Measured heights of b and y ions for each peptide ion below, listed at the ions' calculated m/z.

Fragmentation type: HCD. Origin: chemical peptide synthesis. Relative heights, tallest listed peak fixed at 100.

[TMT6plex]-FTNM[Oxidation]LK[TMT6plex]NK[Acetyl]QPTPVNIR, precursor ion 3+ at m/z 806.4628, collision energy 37
175.119 52 <y1>, 288.203 10 <y2>, 377.239 25 <b1>, 402.246 10 <y3>
478.286 18 <b2>, 592.329 27 <b3>, 598.367 37 <y5>, 605.357 8 <b6^2+>
662.378 7 <b7^2+>, 699.415 6 <y6>, 747.431 7 <b8^2+>, 783.470 13 <y11^2+>
796.468 100 <y7>, 811.460 20 <b9^2+>, 840.012 12 <y12^2+>, 924.526 16 <y8>
970.551 6 <y14^2+>, 1094.632 11 <y9>, 1208.675 20 <y10>

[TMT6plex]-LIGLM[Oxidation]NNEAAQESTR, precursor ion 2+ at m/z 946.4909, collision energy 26
175.119 17 <y1>, 343.254 100 <b1>, 363.199 33 <y3>, 456.338 83 <b2>
513.360 17 <b3>, 626.444 33 <b4>, 762.374 33 <y7>, 1436.643 33 <y13>

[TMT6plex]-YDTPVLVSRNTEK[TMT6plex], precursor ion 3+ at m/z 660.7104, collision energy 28
376.276 53 <y1>, 393.234 18 <b1>, 438.759 4 <y5^2+>, 482.275 7 <y6^2+>
505.318 16 <y2>, 508.260 87 <b2>, 531.809 4 <y7^2+>, 588.351 9 <y8^2+>
606.366 20 <y3>, 609.308 49 <b3>, 630.861 13 <b9^2+>, 686.411 29 <y10^2+>
687.883 7 <b10^2+>, 720.409 33 <y4>, 736.935 100 <y11^2+>, 794.449 29 <y12^2+>
802.928 18 <b12^2+>, 805.429 60 <b5>, 918.513 44 <b6>, 963.542 7 <y6>
1017.582 13 <b7>, 1062.610 4 <y7>, 1274.763 4 <y9>, 1371.816 7 <y10>